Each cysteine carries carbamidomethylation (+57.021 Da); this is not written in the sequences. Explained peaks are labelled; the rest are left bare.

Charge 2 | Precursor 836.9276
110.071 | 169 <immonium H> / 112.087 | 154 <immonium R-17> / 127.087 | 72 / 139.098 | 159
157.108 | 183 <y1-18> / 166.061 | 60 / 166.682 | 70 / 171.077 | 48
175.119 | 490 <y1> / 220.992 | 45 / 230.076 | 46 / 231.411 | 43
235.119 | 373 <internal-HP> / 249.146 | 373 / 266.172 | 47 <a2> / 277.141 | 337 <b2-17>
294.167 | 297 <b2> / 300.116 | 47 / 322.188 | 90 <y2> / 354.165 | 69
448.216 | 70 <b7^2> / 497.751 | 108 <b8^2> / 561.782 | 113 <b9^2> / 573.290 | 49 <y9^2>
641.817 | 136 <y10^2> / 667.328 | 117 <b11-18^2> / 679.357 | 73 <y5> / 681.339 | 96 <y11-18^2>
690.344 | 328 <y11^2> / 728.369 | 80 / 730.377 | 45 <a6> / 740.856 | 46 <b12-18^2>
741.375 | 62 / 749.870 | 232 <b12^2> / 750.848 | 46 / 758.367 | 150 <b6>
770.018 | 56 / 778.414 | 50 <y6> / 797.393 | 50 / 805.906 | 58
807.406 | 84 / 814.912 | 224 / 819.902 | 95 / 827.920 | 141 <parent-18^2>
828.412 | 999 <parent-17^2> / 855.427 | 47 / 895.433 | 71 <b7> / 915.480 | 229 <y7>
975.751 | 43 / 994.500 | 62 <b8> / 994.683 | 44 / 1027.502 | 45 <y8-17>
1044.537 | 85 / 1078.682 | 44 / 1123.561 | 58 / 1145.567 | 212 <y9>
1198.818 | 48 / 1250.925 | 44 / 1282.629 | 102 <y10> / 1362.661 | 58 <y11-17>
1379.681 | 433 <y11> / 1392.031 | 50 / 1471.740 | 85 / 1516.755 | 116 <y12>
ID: RHPHTEHVQQTFR - confident
Monoisotopic mass: 1671.8342 Da
Mass error: +3.8 ppm
Source protein: Heat shock protein beta-7 (HSPB7, Q9UBY9)
Protein's organism: Homo sapiens

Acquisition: The sample analysed here came from Homo sapiens. Sample details: clinical group: histologically normal; time: adult; material: esophagus; extract: basic reversed-phase peptide fractionation; method: basic reversed-phase fractionation, LTQ Orbitrap Velos; fraction: 15. The proteins were cleaved with trypsin. Fragmentation by HCD.